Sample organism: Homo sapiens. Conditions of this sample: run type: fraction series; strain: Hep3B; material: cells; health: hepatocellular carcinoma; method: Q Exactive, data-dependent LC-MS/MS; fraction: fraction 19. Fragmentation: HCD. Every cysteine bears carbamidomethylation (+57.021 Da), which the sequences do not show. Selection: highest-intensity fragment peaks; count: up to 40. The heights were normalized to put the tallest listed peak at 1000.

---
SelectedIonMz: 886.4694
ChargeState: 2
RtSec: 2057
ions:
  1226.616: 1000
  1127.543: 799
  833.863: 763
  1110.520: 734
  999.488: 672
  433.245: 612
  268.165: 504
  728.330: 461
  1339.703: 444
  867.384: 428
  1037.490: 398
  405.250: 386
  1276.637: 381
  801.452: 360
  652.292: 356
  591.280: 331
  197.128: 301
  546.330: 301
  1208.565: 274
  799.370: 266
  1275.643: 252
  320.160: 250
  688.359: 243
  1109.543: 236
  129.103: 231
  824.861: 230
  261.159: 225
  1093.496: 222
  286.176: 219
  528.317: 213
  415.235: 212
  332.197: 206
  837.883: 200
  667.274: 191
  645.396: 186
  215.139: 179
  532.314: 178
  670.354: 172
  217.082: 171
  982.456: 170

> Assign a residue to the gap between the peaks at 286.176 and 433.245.
The match is phenylalanine (F): gap 147.069, residue mass 147.068.

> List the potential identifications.
LTAFLVQISAHSDQNK
Assignment confidence: 0.99

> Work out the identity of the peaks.
1226.616  y11
1127.543  y10
1110.520  y10-NH3
999.488  y9
433.245  b4
268.165  b3-H2O
728.330  y6
1339.703  y12
405.250  a4
591.280  y5
197.128  b2-H2O
546.330  b5
799.370  y7
320.160  internal TAF
1109.543  y10-H2O
129.103  y1-H2O
261.159  y2
286.176  b3
528.317  b5-H2O
415.235  b4-H2O
332.197  internal AFL
645.396  b6
215.139  b2
670.354  y12++
982.456  y9-NH3